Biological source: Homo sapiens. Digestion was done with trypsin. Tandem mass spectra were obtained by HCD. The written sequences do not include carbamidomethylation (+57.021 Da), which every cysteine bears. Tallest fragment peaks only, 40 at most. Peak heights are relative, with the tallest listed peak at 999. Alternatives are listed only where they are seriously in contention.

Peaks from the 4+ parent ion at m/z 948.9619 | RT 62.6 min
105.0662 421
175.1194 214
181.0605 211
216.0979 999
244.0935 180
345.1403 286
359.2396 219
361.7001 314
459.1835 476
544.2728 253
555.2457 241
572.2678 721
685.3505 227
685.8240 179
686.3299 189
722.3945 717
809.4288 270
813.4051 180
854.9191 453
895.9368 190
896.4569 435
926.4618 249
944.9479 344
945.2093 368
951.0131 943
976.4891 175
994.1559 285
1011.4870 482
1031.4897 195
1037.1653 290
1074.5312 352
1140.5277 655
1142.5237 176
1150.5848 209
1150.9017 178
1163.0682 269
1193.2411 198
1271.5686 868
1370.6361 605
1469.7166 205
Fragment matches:
175.12  y1
216.10  b2
244.09  internal EN
345.14  b3
359.24  y3
361.70  y6^2
459.18  b4
544.27  a5
555.25  b5-NH3
572.27  b5
685.35  b6
685.82  y12^2
686.33  y12^2 13C
722.39  y6
809.43  y7
813.41  b7
854.92  y16^2
896.46  y8
994.16  y28^3
1011.49  y9
1074.53  y30^3
1140.53  y10
1193.24  y33^3
1271.57  y11
1370.64  y12
1469.72  y13
Sequences that fit: {"SQENILQGFSTSHKEGVNQPAAVVMEDSSPHEALR": 0.99}
Chemical formula: C160H254N48O57S | Monoisotopic mass: 3791.8173 Da | Precursor error: +0.3 ppm | Explained intensity: 71% | Source protein: Leucine zipper protein 1 (LUZP1, Q86V48) | Location: 611-645 | Observed mass: 3791.818 Da | Stretches of unproven order: S1-Q2, G8-Q19, P20-A22, P30-E32, A33-L34